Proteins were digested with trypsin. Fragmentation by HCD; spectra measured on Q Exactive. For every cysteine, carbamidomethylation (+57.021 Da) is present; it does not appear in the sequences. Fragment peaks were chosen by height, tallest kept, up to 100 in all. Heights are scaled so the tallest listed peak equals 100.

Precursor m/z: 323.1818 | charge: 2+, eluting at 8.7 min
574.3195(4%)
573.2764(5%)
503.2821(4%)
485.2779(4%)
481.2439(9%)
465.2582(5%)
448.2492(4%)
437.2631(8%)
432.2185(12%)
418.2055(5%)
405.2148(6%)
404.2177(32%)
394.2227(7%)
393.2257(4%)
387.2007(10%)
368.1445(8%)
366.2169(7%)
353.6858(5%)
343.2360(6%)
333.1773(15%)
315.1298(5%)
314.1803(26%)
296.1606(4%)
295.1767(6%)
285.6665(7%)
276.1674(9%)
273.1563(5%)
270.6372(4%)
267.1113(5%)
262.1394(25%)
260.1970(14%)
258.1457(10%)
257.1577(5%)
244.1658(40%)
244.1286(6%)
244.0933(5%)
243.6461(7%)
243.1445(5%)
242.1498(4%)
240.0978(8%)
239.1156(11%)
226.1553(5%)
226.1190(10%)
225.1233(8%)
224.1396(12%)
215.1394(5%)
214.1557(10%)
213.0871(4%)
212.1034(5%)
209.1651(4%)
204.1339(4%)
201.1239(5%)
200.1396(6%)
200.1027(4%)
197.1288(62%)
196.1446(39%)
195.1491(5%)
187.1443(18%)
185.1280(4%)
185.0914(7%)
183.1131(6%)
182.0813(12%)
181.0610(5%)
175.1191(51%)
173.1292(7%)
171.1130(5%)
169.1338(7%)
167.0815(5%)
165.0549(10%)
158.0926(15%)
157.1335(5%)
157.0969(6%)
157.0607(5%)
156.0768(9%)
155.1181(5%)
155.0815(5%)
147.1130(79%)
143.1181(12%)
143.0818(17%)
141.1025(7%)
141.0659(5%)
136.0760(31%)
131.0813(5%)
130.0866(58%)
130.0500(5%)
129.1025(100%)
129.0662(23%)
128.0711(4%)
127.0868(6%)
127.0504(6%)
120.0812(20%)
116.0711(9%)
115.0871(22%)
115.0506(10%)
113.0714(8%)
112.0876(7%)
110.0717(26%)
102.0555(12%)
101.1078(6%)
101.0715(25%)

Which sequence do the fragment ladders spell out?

With a charge of 2+, the precursor at m/z 323.1818 amounts to 644.349 Da as a neutral molecule.

y ladder, read from the C-terminal end, beginning with water plus a proton (19.018):
y1 147.1130: +128.0952 = K
y2 262.1394: +115.0264 = D
y3 333.1773: +71.0379 = A
y4 404.2177: +71.0404 = A
y6 574.3195: +170.1018 = a gap that fits A + V, or G + L/I (order open)
MH+ - last y ion: 71.04 = A

Reading from the N-terminal end, the b series starts at a proton (1.007):
b ion 129.0662: +128.0589 = a gap that fits Q, or A + G (order open)
b ion 242.1498: +113.0836 = L/I

Across the two ladders, b 129.0662 to the complement of y 574.3195: 57.02 = G

Peptide match AGLAADK; calc. mass 644.349 Da. The masses do not tell L from I, so that choice is not read from the ladders.

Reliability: 95%
Peak identities: 147.1130 y(1), 262.1394 y(2), 333.1773 y(3), 404.2177 y(4), 574.3195 y(6), 129.0662 b(2), 242.1498 b(3), 129.1025 y(1)-H2O, 130.0866 y(1)-NH3, 244.1286 y(2)-H2O, 224.1396 b(3)-H2O, 295.1767 b(4)-H2O, 366.2169 b(5)-H2O, 481.2439 b(6)-H2O, 101.0715 a(2), 214.1557 a(3), 314.1803 precursor-H2O 2+, 101.1078 imm(K)